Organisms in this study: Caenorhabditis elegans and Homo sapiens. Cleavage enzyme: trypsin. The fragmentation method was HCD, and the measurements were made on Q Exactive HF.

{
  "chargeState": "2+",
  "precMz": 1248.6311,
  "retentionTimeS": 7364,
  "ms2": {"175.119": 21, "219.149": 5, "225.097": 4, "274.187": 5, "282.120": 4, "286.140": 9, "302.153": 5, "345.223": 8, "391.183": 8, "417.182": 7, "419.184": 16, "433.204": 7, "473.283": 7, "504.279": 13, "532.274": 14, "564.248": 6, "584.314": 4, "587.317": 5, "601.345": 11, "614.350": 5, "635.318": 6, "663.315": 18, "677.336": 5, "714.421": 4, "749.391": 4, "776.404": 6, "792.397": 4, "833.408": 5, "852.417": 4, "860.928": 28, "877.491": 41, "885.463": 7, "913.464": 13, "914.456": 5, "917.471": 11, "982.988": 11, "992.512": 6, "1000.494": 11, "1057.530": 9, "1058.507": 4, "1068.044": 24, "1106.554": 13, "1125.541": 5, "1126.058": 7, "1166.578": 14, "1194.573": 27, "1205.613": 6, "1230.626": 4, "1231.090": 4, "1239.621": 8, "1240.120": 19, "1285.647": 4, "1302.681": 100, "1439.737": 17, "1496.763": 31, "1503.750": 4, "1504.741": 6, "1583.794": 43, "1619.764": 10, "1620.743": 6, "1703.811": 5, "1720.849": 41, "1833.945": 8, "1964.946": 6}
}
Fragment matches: {"y1": 175.119, "y2": 274.187, "y3": 345.223, "y4": 473.283, "y5": 601.345, "y6": 714.421, "y7": 877.491, "y8": 992.512, "y9": 1106.554, "y10": 1205.613, "y11": 1302.681, "y12": 1439.737, "y13": 1496.763, "y14": 1583.794, "y14++": 792.397, "y15": 1720.849, "y15++": 860.928, "y16": 1833.945, "y16++": 917.471, "y17": 1964.946, "y17++": 982.988, "y19++": 1068.044, "y20++": 1125.541, "b4": 419.184, "b5": 532.274, "b6": 663.315, "b7": 776.404, "b8": 913.464, "b9": 1000.494, "b10": 1057.530, "b11": 1194.573, "b14": 1504.741, "b15": 1619.764, "y5-NH3": 584.314, "y11-NH3": 1285.647, "y15-NH3": 1703.811, "y15-NH3++": 852.417, "y21-NH3++": 1166.578, "a2": 219.149, "a5": 504.279, "a6": 635.318, "a8": 885.463, "precursor-H2O++": 1239.621, "precursor-NH3++": 1240.120, "HS internal": 225.097, "HSG internal": 282.120, "DGL internal": 286.140, "GLM internal": 302.153, "DGLM internal": 417.182}
Putative IDs:
1. FVDGLMIHSGHPVNDYIQQAVR - 99%
Modifications: none | Theoretical neutral mass: 2495.2380 Da | Precursor mass error: +3.9 ppm | Intensity explained: 90% | Bond coverage: 20 of 21 | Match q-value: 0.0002 | Protein: Small ribosomal subunit protein uS3 (rps-3, P48152) | Residues: 154-175 | Precursor neutral mass: 2495.248 Da | Residues the ladder does not order: F1-V2